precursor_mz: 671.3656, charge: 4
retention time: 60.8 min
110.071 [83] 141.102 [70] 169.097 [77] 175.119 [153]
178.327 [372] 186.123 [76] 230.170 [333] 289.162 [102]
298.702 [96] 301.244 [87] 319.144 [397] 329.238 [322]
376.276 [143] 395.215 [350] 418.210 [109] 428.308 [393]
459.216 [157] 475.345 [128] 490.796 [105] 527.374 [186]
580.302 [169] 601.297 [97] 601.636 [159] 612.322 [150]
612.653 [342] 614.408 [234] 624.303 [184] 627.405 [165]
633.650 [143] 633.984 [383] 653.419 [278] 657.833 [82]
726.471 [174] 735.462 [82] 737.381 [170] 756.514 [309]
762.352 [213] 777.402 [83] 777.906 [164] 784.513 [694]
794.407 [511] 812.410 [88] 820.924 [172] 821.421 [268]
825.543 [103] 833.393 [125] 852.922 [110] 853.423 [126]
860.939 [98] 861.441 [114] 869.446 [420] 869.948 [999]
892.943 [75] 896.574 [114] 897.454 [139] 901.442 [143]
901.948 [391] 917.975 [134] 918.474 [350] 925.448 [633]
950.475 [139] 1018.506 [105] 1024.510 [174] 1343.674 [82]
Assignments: 175.119 (y1 +R); 459.216 (y3 +HM[Oxidation]); 580.302 (y7(2+)); 737.381 (y9(2+) +WQ); 852.922 (y12(2+) +SGS); 901.442 (y13(2+) +P); 601.297 (y13(3+)); 633.650 (y14(3+) +P); 329.238 (b1 +[TMT6plex]-V); 428.308 (b2 +V); 527.374 (b3 +V); 614.408 (b4 +S); 784.513 (b6 +GL); 395.215 (y3-CH4SO); 820.924 (y12-CH4SO(2+)); 869.446 (y13-CH4SO(2+)); 892.943 (y13-NH3(2+)); 653.419 (b5-H2O); 301.244 (a1); 756.514 (a6); 110.071 (imm H); 230.170 (intact tag); 601.636 (y13(3+) M+1); 821.421 (y12-CH4SO(2+) M+1); 853.423 (y12(2+) M+1)
Call: [TMT6plex]-VVVSGLPPSGSWQDLK[TMT6plex]DHM[Oxidation]R
Probability correct: 99%
PTMs: a TMT 6/10/11-plex tag on the N-terminus, a TMT 6/10/11-plex tag on K16 and oxidation on M19; Calculated mass: 2681.4365 Da; Precursor mass error: -1.2 ppm; Share of listed intensity explained: 41%; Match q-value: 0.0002; From protein: Serine/arginine-rich splicing factor 1 (SRSF1, Q07955); Location: 123-142; Taxon: Homo sapiens; Measured neutral mass: 2681.433 Da; Stretches of unproven order: G5-L6, S9-S11, W12-Q13, D14-D17, H18-M19

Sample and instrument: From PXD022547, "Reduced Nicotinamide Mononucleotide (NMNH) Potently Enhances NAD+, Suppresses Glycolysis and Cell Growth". The sample derives from Homo sapiens. Sample conditions: material: cultured cells. The digest was prepared with trypsin. MS instrument: Orbitrap Fusion Lumos | fragmentation: HCD.